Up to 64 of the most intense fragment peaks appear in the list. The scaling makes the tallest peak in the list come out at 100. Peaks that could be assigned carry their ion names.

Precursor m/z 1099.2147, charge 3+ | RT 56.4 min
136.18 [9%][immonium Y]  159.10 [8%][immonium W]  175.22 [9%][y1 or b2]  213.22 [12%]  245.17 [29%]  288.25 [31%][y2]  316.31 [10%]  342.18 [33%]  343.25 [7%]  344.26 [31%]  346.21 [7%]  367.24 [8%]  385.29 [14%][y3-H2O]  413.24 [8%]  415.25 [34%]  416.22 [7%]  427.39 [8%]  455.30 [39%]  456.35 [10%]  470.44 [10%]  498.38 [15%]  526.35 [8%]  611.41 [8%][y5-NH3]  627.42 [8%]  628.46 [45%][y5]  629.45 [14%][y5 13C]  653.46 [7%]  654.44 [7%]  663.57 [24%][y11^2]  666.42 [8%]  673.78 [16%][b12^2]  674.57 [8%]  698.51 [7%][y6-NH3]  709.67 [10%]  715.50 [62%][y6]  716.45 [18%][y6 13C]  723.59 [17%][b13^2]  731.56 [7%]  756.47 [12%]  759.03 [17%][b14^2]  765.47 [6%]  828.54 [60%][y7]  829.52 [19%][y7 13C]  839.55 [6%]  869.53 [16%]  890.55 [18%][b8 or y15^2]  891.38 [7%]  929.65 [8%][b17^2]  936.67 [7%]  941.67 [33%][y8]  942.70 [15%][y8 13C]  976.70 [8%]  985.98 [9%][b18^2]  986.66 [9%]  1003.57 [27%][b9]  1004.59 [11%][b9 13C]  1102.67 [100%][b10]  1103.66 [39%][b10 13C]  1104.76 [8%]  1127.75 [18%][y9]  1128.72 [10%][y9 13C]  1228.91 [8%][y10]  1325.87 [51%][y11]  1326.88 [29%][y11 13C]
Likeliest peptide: SSYDAQTHLVPM[Oxidation]VAPDELPTWILSPQDLR
Estimated confidence: 99%
Formula: C147H227N37O47S
Calculated monoisotopic mass: 3294.6231 Da
Explained intensity: 65%
Bonds covered: 14 of 28
Precursor neutral mass: 3294.622 Da
Order taken from the database: S1-L9, P11-M12, P15-E17, P25-D27, L28-R29

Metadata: Sample conditions: run type: standard; material: synthetic tryptic peptide pool. The spectra come from Orbitrap Fusion ETD, and fragmentation was by HCD. Low-resolution MS/MS; allow 0.5 m/z on fragment masses. Origin: chemical peptide synthesis.